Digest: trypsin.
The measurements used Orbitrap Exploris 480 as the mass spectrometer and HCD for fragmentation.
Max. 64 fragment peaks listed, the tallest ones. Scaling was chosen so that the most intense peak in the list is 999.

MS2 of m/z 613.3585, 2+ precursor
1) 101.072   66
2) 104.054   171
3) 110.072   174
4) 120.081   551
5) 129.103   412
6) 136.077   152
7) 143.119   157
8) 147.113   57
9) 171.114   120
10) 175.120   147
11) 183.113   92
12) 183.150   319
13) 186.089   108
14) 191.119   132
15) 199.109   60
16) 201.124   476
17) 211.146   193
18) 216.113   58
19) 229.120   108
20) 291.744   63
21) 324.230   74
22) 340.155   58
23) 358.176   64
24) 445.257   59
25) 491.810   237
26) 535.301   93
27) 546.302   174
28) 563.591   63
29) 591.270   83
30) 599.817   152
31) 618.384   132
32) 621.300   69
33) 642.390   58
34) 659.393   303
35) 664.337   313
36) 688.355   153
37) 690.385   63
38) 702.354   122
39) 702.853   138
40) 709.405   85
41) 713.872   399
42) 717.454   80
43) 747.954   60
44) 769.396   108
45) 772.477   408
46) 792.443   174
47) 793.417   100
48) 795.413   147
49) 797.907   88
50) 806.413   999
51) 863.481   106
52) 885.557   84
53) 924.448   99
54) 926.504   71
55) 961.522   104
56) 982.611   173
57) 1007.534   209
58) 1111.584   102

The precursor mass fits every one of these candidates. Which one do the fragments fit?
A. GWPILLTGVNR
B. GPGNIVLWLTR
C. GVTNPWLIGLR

Answer: A, GWPILLTGVNR. Match counts for b and y ions: 8 for A, 1 for B and 1 for C.

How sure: secure, 99%
Fragment matches: y1+ 175.12, y4+ 445.26, y5+ 546.30, y6+ 659.39, y7+ 772.48, y8+ 885.56, y9+ 982.61, y9++ 491.81, a2+ 216.11